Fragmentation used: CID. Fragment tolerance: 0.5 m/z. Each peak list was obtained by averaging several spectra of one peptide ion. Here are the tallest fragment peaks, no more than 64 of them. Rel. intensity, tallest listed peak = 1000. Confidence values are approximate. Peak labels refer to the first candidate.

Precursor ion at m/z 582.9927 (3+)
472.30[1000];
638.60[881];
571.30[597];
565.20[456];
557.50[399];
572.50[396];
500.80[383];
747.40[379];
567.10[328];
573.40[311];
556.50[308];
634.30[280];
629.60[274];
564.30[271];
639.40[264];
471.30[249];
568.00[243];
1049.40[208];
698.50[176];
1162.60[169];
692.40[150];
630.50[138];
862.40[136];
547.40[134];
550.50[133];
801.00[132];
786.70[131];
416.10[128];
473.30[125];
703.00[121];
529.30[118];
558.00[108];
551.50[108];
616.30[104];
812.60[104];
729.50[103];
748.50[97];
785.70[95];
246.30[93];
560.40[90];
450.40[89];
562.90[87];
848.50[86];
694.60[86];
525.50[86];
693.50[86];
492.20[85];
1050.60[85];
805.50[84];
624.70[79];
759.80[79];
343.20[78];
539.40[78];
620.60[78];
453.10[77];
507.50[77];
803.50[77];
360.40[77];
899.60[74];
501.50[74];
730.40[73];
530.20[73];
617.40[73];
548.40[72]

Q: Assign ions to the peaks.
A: 246.30 y2; 343.20 b4; 450.40 y8++; 471.30 b5; 472.30 y4; 473.30 y4 M+1; 500.80 y9++; 525.50 b10++; 557.50 y10++; 616.30 b6-H2O; 634.30 b6; 638.60 b12++; 698.50 y6; 703.00 y12++; 747.40 b7; 748.50 b7 M+1; 801.00 b15++; 812.60 y7; 848.50 b8; 899.60 y8; 1049.40 b10; 1050.60 b10 M+1; 1162.60 b11

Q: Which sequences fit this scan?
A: GTALQYITSNILPEVK (0.99)

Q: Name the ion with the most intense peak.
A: The signal at m/z 472.30 corresponds to y4, namely the last 4 residues (PEVK), charge 1+.